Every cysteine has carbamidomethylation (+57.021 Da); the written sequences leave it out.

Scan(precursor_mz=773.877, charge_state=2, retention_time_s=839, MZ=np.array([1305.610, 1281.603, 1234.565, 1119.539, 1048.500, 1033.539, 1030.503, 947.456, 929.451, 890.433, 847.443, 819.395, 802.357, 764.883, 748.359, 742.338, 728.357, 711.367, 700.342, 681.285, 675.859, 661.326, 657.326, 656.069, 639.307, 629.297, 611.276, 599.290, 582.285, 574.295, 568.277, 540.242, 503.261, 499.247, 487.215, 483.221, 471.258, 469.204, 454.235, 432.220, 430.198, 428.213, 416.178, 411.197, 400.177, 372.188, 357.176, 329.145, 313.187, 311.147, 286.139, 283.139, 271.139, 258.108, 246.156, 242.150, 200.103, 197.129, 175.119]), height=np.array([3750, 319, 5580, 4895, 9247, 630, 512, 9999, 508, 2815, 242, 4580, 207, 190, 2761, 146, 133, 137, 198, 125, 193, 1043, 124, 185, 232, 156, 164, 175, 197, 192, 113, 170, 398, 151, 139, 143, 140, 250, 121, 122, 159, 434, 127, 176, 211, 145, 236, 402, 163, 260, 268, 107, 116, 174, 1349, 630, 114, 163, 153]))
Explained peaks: y1+ at 175.119; GAA internal at 200.103; b3+ at 242.150; y2+ at 246.156; ADA internal at 258.108; VAD internal at 286.139; b4+ at 313.187; AAAD internal at 329.145; AVAD internal at 357.176; b5+ at 428.213; y4+ at 432.220; a6+ at 471.258; b6+ at 499.247; y5+ at 503.261; y6+ at 574.295; b7-H2O+ at 582.285; b8-H2O+ at 639.307; b8+ at 657.326; y7+ at 661.326; b9+ at 728.357; y8+ at 748.359; y9+ at 819.395; y10+ at 890.433; y11-H2O+ at 929.451; y11+ at 947.456; y12+ at 1048.500; y13+ at 1119.539; y14+ at 1234.565; y15+ at 1305.610
First choice: AAVADATGAASSAAADAR (confidence 99%)
Modifications: none; Formula: C61H103N21O26; Monoisotopic mass: 1545.7383 Da; Share of listed intensity explained: 89%; Protein match: Uncharacterized protein (CHLRE_06g263250v5, A0A2K3DMT2); Taxon: Chlamydomonas reinhardtii; Observed mass: 1545.739 Da; Residues the ladder does not order: A1-V3, A15-D16

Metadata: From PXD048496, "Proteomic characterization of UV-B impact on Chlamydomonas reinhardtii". In terms of species, the sample is from Chlamydomonas reinhardtii. Sample conditions: material: cells, membrane-enriched pellet; treatment: UV-B; time: 16 h; medium: High Salt Medium. The protein sample was treated with trypsin for digestion. Data were collected on Q Exactive HF.